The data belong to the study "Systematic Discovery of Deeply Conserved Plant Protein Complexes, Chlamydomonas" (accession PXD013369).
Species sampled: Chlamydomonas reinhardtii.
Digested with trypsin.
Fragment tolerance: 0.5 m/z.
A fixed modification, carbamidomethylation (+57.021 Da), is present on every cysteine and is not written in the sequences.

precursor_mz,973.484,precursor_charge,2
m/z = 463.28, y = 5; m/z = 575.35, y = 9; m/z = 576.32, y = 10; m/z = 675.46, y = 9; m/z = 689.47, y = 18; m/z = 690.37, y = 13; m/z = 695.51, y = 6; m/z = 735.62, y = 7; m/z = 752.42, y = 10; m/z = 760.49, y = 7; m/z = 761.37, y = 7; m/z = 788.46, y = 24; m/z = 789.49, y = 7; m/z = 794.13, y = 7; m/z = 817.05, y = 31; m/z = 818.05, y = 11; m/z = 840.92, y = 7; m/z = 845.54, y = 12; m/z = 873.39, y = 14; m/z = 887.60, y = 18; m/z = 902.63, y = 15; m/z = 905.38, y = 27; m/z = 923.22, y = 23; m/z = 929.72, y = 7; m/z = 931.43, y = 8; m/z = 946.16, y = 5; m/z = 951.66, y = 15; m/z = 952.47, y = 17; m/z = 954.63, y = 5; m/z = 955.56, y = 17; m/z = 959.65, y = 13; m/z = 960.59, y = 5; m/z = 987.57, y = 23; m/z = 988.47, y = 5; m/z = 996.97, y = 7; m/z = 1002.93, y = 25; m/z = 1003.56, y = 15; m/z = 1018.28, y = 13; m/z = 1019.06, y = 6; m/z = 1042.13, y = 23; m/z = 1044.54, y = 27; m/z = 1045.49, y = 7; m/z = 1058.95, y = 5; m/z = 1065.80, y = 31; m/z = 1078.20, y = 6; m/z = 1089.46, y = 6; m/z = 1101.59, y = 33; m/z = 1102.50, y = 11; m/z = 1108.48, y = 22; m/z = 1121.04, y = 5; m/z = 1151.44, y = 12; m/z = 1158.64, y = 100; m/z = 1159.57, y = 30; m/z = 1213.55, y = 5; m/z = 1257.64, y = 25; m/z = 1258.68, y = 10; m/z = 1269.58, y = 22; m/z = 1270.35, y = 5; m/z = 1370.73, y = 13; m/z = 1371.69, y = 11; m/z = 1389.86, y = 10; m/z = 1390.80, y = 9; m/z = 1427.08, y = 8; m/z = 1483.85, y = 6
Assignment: AYEVILVGGGPEADGGSQAR (confidence 99%)
Mods: none | Chemical formula: C83H132N24O30 | Calculated monoisotopic mass: 1944.9541 Da | Share of listed intensity explained: 49% | Bonds covered: 10 of 19 | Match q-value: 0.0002 | Protein: Uncharacterized protein (CHLRE_01g034100v5, A0A2K3E733) | Species: Chlamydomonas reinhardtii | Precursor neutral mass: 1944.953 Da | Residues the ladder does not order: A1-V4, P11-E12, G15-R20
Explained peaks: 1158.64 -> y13 | 1101.59 -> y12 | 1159.57 -> y13 13C | 1044.54 -> y11 | 1257.64 -> y14 | 788.46 -> b7 | 987.57 -> y10 | 689.47 -> b6 | 902.63 -> b9 | 873.39 -> y9-NH3 | 959.65 -> b10 | 690.37 -> y7 | 1370.73 -> y15 | 845.54 -> b8 | 1102.50 -> y12 13C | 1258.68 -> y14 13C | 576.32 -> b5 | 575.35 -> y6 | 761.37 -> y8 | 789.49 -> b7 13C | 760.49 -> a7 | 1045.49 -> y11 13C | 1483.85 -> y16 | 988.47 -> y10 13C | 463.28 -> b4 | 960.59 -> b10 13C